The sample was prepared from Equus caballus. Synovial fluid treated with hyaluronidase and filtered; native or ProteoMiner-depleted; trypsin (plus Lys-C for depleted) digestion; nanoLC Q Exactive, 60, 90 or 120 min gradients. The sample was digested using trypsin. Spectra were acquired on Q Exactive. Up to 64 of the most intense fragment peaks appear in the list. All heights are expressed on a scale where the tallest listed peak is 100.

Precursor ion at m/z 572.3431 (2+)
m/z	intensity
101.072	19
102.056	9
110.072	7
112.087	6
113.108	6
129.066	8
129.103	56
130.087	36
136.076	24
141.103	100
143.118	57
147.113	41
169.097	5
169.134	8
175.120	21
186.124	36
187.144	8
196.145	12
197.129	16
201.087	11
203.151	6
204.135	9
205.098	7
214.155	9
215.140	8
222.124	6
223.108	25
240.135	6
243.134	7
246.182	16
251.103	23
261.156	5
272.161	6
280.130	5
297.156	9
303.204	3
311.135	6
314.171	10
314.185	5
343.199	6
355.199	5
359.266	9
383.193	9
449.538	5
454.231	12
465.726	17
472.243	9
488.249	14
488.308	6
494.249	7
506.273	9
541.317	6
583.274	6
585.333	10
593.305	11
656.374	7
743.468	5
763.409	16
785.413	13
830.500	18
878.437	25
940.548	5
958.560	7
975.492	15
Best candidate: K[+57.0215]QSALAELVK (50%); or [+57.0215]-KQSALAELVK (35%)
Taxon: Equus caballus
Precursor neutral mass: 1142.672 Da
Peak annotations under the best match: Imm-Q at 101.072, Imm-E at 102.056, y(1)-H2O at 129.103, y(1)-NH3 at 130.087, y(1) at 147.113, y(2) at 246.182, int SAL at 272.161, b(2)-NH3 at 297.156, int LAE at 314.171, b(2) at 314.185, int SALA at 343.199, y(3) at 359.266, y(4) at 488.308, b(5) at 585.333, b(6) at 656.374, y(7) at 743.468, b(7) at 785.413, y(8) at 830.500, y(9)-H2O at 940.548, y(9) at 958.560